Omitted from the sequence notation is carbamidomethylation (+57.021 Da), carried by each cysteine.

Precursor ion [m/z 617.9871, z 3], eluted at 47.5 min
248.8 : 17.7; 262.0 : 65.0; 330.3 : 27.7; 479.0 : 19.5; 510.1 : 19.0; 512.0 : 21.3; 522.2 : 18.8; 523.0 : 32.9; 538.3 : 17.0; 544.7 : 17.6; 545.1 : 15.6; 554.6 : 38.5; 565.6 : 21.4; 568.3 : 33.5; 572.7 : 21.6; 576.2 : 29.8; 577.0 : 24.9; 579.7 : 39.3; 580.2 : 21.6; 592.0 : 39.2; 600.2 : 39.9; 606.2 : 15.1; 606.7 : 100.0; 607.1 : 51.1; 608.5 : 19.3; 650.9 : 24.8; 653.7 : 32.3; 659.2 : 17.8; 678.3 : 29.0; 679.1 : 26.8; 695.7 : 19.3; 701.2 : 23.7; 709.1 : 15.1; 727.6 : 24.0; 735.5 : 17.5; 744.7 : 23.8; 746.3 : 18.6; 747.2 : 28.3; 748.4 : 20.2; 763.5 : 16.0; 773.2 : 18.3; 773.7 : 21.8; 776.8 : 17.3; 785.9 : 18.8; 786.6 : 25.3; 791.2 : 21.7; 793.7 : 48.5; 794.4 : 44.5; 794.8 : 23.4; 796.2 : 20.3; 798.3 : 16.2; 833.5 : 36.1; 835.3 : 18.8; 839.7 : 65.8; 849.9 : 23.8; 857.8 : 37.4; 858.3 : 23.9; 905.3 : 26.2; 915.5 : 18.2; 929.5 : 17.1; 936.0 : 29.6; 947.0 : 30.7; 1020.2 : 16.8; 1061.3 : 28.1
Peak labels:
ion	m/z
y2 +SR	262.0
y5 +FLH	659.2
y5(2+)	330.3
y6 +S	746.3
y7 +S	833.5
y9 +NN	1061.3
y14(2+)	793.7
y15(2+) +Q	857.8
b6	678.3
b8 +IN	905.3
b9(2+) +N	510.1
b13(2+)	727.6
b15(2+) +HS	839.7
b10-H2O(2+)	544.7
Assignment: HQVALEINNSSFLHSR
Probability correct: 99%
Next best: none in contention
Elemental formula: C80H126N26O25
Monoisotopic mass: 1850.9387 Da
Backbone bonds with an ion: 11 of 15
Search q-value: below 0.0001
Protein match: Probable phosphatase YcdX (ycdX, Q8X9J6)
Location: 151-166

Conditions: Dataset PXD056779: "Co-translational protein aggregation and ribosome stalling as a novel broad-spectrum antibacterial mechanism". Source organism: Escherichia coli. Sample details: material: cells. Digestion protease: trypsin. The data come from LTQ Orbitrap Elite. Expect fragment mass errors of up to 0.5 m/z.